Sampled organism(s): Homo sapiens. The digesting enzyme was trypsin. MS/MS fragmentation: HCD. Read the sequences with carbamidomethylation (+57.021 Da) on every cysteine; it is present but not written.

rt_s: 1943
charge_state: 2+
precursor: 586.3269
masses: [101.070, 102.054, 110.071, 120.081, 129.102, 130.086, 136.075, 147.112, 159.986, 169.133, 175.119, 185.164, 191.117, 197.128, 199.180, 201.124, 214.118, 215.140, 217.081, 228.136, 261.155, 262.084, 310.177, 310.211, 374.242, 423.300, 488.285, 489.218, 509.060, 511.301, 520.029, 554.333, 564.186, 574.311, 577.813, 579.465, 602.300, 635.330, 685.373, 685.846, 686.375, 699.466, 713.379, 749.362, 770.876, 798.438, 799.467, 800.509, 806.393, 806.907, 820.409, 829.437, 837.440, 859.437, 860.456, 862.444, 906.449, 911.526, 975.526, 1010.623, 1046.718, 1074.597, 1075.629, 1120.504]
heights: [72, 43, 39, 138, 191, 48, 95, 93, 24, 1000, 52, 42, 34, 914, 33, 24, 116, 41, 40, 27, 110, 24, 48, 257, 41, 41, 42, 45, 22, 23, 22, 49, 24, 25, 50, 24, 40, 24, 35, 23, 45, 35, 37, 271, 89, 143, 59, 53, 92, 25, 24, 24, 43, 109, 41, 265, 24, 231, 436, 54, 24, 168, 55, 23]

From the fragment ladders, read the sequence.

Precursor: m/z 586.3269; charge: 2+; neutral mass: 1170.639 Da.

Reading the y ions from the C-terminus, with water plus a proton (19.018) as the start:
y1 147.112: +128.094 = K
y2 261.155: +114.043 = N
y3 374.242: +113.087 = L/I
y4 488.285: +114.043 = N
y6 749.362: +261.077 = a gap (could be C(+57.02) + T, or M(+15.99) + N, in either order)
y7 862.444: +113.082 = L/I
y8 975.526: +113.082 = L/I
y9 1074.597: +99.071 = V
Delta (MH+ - last y): 97.05 = P

b series, N-terminal end first, starting from the mass of a proton (1.007):
b2 197.128: +196.121 = a gap (could be P + V, in either order)
b3 310.211: +113.083 = L/I
b4 423.300: +113.089 = L/I

That gives PVLL[261.077 Da]NLNK; these steps do not settle the rest. Read L as L or I.

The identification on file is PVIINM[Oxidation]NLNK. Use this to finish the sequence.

NM[Oxidation] accounts for the 261.077 gap (calc. 261.078).
The peptide's calculated mass is 1170.643 Da.

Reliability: 99%
Peak annotations:
ion	m/z
y1-H2O	129.102
y1-NH3	130.086
y1	147.112
a2	169.133
b2	197.128
int IN	228.136
y2	261.155
int NM[Oxidation]	262.084
b3	310.211
y3	374.242
b4	423.300
y4	488.285
prec-CH4SO²⁺	554.333
prec-NH3²⁺	577.813
y6	749.362
y7	862.444
y8-CH4SO	911.526
y8	975.526
y9	1074.597